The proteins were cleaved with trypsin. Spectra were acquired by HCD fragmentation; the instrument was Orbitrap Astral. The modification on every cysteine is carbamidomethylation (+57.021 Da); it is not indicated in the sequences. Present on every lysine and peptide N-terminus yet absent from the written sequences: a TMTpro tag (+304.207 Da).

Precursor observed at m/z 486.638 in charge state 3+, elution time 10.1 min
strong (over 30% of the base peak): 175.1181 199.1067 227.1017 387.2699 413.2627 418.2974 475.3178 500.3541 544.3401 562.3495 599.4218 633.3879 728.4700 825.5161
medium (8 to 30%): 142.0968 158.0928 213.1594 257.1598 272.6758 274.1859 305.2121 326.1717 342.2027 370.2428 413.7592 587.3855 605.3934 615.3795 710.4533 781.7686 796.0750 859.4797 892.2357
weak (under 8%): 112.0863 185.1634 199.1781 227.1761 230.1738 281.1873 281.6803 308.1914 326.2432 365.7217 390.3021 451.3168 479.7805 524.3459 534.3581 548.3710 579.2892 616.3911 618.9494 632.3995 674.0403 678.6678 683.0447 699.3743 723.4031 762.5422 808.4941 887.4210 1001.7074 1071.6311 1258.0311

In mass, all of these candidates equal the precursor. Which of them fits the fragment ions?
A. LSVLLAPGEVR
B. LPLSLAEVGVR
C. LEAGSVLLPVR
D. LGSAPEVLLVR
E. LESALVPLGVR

D, namely LGSAPEVLLVR. How many b and y ions does each candidate match? 3 for A, 3 for B, 3 for C, 14 for D and 3 for E.

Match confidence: 99%
What each peak is: 112.09 is imm. R-NH3; 158.09 is y1-NH3; 175.12 is y1; 185.16 is int(VL-CO); 199.11 is int(PE-CO); 199.18 is int(LL-CO); 213.16 is int(VL); 227.10 is int(PE); 227.18 is int(LL); 257.16 is y2-NH3; 274.19 is y2; 305.21 is whole tag; 326.17 is int(PEV); 326.24 is int(VLL); 342.20 is int(EVL); 370.24 is y3-NH3; 387.27 is y3; 390.30 is a1; 413.26 is y7^2; 418.30 is b1; 475.32 is b2; 500.35 is y4; 534.36 is a3; 544.34 is b3-H2O; 562.35 is b3; 599.42 is y5; 605.39 is a4; 615.38 is b4-H2O; 633.39 is b4; 710.45 is y6-H2O; 728.47 is y6; 808.49 is y7-NH3; 825.52 is y7; 859.48 is b6; 1071.63 is b8